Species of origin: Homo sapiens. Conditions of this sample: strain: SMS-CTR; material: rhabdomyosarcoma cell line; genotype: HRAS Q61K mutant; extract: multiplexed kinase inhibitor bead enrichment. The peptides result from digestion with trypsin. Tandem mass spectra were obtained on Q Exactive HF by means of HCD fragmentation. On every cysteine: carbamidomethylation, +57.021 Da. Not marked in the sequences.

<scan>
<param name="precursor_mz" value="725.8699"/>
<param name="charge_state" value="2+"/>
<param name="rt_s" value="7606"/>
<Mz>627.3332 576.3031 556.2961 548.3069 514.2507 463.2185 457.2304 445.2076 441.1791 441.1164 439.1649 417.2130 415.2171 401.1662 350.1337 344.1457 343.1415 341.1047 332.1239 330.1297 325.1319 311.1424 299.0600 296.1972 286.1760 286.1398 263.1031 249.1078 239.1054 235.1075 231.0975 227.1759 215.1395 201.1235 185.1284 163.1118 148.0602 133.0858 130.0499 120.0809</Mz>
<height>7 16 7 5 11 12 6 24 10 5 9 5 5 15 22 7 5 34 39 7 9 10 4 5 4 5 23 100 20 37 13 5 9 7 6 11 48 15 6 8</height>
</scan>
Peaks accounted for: y1 (148.0602), y2 (249.1078), b2 (263.1031), b3 (350.1337), b4 (463.2185), b5 (576.3031), y1-18 (130.0499), y2-18 (231.0975), y4-18 (415.2171), b3-18 (332.1239), b4-18 (445.2076), a2 (235.1075), a5 (548.3069), internal-AI (185.1284), internal-SL (201.1235), internal-IT (215.1395), internal-LI (227.1759), internal-DVA (286.1398), internal-AIT (286.1760), internal-DDV (330.1297), internal-LDD (344.1457), internal-DDVA (401.1662), internal-ILDD (457.2304), imm. F (120.0809)
Leading candidate: DFSLILDDVAITE, very strong
Calculated mass: 1449.7239 Da
Bond coverage: 6 of 12
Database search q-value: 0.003
Source protein: Prohibitin-2 (PHB2, Q99623)
Neutral mass: 1449.725 Da
Order not shown by the fragments: D1-F2, L6-I11